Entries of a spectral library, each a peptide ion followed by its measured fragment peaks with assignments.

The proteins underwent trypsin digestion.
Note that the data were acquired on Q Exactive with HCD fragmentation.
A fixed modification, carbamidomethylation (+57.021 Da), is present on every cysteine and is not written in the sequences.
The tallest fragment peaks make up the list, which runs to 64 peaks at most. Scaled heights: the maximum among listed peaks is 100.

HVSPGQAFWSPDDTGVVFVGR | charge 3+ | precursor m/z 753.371
110.072 = 49% = imm H
120.081 = 64% = imm F
129.103 = 11%
130.065 = 42%
136.076 = 27%
147.112 = 10%
159.092 = 80% = imm W
171.113 = 10%
175.119 = 16% = y1+
189.087 = 11%
232.141 = 15% = y2+
234.145 = 15%
237.135 = 16% = b2+
249.160 = 18%
253.093 = 60%
305.182 = 17%
324.167 = 10% = b3+
328.116 = 12% = internal PDD
339.172 = 17% = b7++
352.162 = 46%
418.265 = 11%
465.247 = 19%
478.282 = 25% = y4+
567.786 = 13%
572.783 = 13% = y11-NH3++
577.347 = 31% = y5+
578.341 = 19%
581.300 = 32% = y11++
581.788 = 100%
606.299 = 17% = b6+
624.813 = 12% = y12++
631.320 = 57%
677.335 = 52% = b7+
687.858 = 17%
696.850 = 12%
733.436 = 31% = y7+
760.423 = 10%
761.422 = 13%
773.434 = 17%
797.401 = 15%
824.405 = 62% = b8+
834.481 = 26% = y8+
873.510 = 11%
874.512 = 21%
885.513 = 12%
886.525 = 24%
910.491 = 27%
911.508 = 10%
949.511 = 21% = y9+
950.495 = 11%
1010.487 = 14% = b9+
1023.557 = 12%
1025.504 = 23%
1062.575 = 13%
1064.543 = 17% = y10+
1097.520 = 21% = b10+
1118.594 = 17%
1119.594 = 38%
1161.593 = 87% = y11+
1228.667 = 15%
1229.678 = 17%
1248.624 = 36% = y12+
1392.697 = 12%
1434.695 = 11% = y13+
Posterior probability: 99%

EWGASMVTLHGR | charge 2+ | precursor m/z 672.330
110.072 = 22% = imm H
120.081 = 31%
129.102 = 21%
130.065 = 41%
130.087 = 6%
132.081 = 7%
136.076 = 18%
147.113 = 17%
157.061 = 33%
159.092 = 18% = imm W
166.061 = 5%
168.082 = 6%
168.098 = 5%
175.119 = 32% = y1+
183.150 = 5%
185.091 = 4%
185.165 = 5%
187.087 = 6%
204.134 = 6%
213.087 = 4%
215.678 = 4%
216.097 = 4% = internal GAS
232.141 = 22% = y2+
237.135 = 16%
270.125 = 20%
288.134 = 46% = a2+
298.119 = 38% = b2-H2O+
301.494 = 6%
316.125 = 5% = b2+
327.145 = 10%
345.224 = 18%
355.140 = 35% = b3-H2O+
369.200 = 31% = y3+
373.150 = 15% = b3+
426.175 = 11% = b4-H2O+
460.243 = 5%
482.284 = 19% = y4+
494.251 = 6%
495.197 = 20%
513.209 = 17% = b5-H2O+
514.767 = 6% = y10++
583.332 = 61% = y5+
612.334 = 6%
628.345 = 6%
631.822 = 6%
640.828 = 12%
654.357 = 20%
655.345 = 20%
658.357 = 5%
663.319 = 14% = p-H2O++
663.821 = 19% = p-NH3++
681.356 = 5%
682.402 = 57% = y6+
683.392 = 12%
813.439 = 36% = y7+
825.481 = 5%
850.423 = 4%
883.439 = 5% = y8-NH3+
900.474 = 76% = y8+
971.511 = 19% = y9+
972.503 = 11%
1009.469 = 17%
1028.534 = 100% = y10+
1108.531 = 15%
Posterior probability: 99%

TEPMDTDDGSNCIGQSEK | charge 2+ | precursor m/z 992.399
110.269 = 2%
147.113 = 2% = y1+
153.102 = 2%
201.106 = 5%
203.103 = 3% = a2+
229.101 = 3%
231.098 = 3% = b2+
272.172 = 12%
344.129 = 7% = internal PMD
363.188 = 3% = y3+
445.177 = 1% = internal PMDT
454.279 = 1%
548.269 = 9% = y5+
560.201 = 4% = internal PMDTD
661.355 = 2% = y6+
675.230 = 3% = internal PMDTDD
779.356 = 2%
821.387 = 2% = y7+
851.450 = 1%
868.348 = 3% = y16-H2O++
868.849 = 4% = y16-NH3++
876.476 = 1%
877.352 = 25% = y16++
893.497 = 2%
894.488 = 100%
912.497 = 7%
935.430 = 2% = y8+
974.458 = 2%
1022.460 = 2% = y9+
1079.479 = 6% = y10+
1095.972 = 2%
1149.534 = 1%
1194.514 = 4% = y11+
1309.539 = 3% = y12+
1400.646 = 4%
1401.630 = 2%
1410.580 = 4% = y13+
1525.609 = 7% = y14+
1656.646 = 1% = y15+
1753.728 = 2% = y16+
Posterior probability: 99%

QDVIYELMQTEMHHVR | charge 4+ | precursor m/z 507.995
101.072 = 19% = a1+
102.056 = 44% = imm E
104.053 = 77% = imm M
110.072 = 16% = imm H
120.081 = 26%
136.076 = 89% = imm Y
149.074 = 17%
169.133 = 14%
175.119 = 36% = y1+
185.092 = 8%
197.128 = 15%
201.124 = 14%
212.104 = 5%
215.140 = 13%
217.138 = 17% = internal LM-CO
243.079 = 5%
244.094 = 21% = b2+
245.132 = 5% = internal LM
249.160 = 8%
260.108 = 18% = internal MQ
265.118 = 9% = internal YE-CO
274.188 = 24% = y2+
274.657 = 10% = y4++
293.113 = 23% = internal YE
301.491 = 11%
325.150 = 17% = b3-H2O+
328.185 = 8% = internal DVI
340.178 = 9% = y5++
343.163 = 67% = b3+
390.186 = 5% = y9+++
406.201 = 9% = internal IYE
411.249 = 54% = y3+
416.263 = 12%
438.235 = 15% = b4-H2O+
439.222 = 14% = b4-NH3+
455.223 = 49% = y7++
456.245 = 36% = b4+
501.242 = 8%
501.734 = 14%
510.247 = 55% = y8-H2O++
510.741 = 100% = y8-NH3++
519.253 = 23% = y8++
548.308 = 40% = y4+
550.302 = 5%
567.255 = 16%
567.752 = 18%
576.270 = 10%
584.772 = 52% = y9++
587.305 = 12%
602.288 = 9% = b5-NH3+
619.309 = 14% = b5+
620.304 = 9%
641.311 = 23% = y10++
675.349 = 9%
679.348 = 28% = y5+
696.825 = 5% = y11-H2O++
697.329 = 5% = y11-NH3++
706.340 = 9%
730.338 = 13% = b6-H2O+
748.354 = 23% = b6+
808.391 = 32% = y6+
909.437 = 51% = y7+
1020.469 = 8% = y8-NH3+
1037.498 = 15% = y8+
Posterior probability: 99%